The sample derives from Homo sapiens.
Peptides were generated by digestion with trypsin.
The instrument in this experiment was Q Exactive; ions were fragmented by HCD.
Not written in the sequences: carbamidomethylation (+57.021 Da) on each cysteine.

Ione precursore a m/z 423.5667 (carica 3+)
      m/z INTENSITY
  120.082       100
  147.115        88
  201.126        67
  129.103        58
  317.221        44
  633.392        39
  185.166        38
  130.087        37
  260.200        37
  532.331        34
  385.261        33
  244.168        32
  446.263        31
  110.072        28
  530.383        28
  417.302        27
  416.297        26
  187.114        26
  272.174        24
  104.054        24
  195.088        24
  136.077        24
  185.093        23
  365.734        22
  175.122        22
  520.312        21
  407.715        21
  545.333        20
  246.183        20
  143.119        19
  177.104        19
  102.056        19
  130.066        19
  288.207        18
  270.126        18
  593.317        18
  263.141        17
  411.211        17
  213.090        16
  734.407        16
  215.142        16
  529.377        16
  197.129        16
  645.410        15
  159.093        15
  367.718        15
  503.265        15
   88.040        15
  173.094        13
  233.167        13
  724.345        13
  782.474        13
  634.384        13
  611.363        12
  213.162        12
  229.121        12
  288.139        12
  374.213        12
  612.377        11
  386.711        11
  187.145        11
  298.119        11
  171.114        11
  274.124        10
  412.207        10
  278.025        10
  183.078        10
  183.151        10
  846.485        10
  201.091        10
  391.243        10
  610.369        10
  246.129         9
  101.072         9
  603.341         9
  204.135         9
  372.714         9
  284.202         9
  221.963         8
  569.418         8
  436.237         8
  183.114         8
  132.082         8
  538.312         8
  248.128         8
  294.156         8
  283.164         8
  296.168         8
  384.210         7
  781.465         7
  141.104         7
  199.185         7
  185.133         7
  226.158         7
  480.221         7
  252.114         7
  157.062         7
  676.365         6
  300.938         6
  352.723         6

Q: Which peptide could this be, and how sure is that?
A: DIGHGLMVGELK - 0.99

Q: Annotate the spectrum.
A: 147.115 [y1], 201.126 [a2], 129.103 [y1-H2O], 130.087 [y1-NH3], 260.200 [y2], 446.263 [y4], 110.072 [H immonium], 104.054 [M immonium], 545.333 [y5], 102.056 [E immonium], 593.317 [b6], 88.040 [a1], 724.345 [b7], 229.121 [b2], 288.139 [MVG internal], 386.711 [y7-NH3++], 412.207 [b8++], 846.485 [y8], 480.221 [b5], 676.365 [y6]

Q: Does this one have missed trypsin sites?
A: Missed sites: 0.

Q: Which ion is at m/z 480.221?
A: Assignment for m/z 480.221: b5, i.e. the first 5 residues (DIGHG), charge 1+.

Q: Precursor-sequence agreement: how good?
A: The deviation from the calculated m/z of 423.5604 is +14.8 ppm.